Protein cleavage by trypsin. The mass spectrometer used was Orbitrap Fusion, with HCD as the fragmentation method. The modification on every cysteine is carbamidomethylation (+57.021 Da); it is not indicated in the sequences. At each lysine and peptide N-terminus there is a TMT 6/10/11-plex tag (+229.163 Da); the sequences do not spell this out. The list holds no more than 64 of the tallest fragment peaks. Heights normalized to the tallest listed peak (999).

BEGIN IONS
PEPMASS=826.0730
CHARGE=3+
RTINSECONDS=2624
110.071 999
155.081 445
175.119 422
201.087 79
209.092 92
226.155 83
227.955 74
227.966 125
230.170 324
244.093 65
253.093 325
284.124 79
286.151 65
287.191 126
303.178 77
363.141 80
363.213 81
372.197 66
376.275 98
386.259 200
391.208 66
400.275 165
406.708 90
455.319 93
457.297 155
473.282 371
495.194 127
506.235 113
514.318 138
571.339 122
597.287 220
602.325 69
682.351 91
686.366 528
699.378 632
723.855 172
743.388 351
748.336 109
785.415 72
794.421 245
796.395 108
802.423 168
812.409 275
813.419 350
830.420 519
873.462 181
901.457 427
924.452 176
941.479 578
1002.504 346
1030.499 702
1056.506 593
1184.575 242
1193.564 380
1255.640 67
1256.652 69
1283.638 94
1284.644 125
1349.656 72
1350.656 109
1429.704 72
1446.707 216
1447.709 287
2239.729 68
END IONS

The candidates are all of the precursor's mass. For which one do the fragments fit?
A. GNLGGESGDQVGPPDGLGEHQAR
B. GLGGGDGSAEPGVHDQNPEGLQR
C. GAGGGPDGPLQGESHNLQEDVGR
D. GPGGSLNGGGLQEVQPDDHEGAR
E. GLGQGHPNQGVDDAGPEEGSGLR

B, namely GLGGGDGSAEPGVHDQNPEGLQR. Matched b and y ions by option: 5 for A, 25 for B, 2 for C, 3 for D and 4 for E.

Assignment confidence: 0.99
What each peak is:
110.071 H immonium
155.081 internal PG
175.119 y1
201.087 internal AE
230.170 cleaved tag
244.093 internal DQ
253.093 internal HD
284.124 internal EPG
286.151 y2-NH3
287.191 b1
303.178 y2
391.208 internal PGVH
400.275 b2
457.297 b3
473.282 y4
495.194 internal HDQN
506.235 internal PGVHD
514.318 b4
571.339 b5
597.287 y10(2+)
602.325 y5
682.351 y6-NH3
686.366 b6
699.378 y6
723.855 y13(2+)
743.388 b7
796.395 y7-NH3
802.423 a8
812.409 b8-H2O
813.419 y7
830.420 b8
873.462 a9
901.457 b9
924.452 y8-NH3
941.479 y8
1002.504 a10
1030.499 b10
1056.506 y9
1184.575 b12
1193.564 y10
1255.640 a13
1256.652 a13+i
1283.638 b13
1284.644 b13+i
1349.656 y12
1350.656 y12+i
1446.707 y13
1447.709 y13+i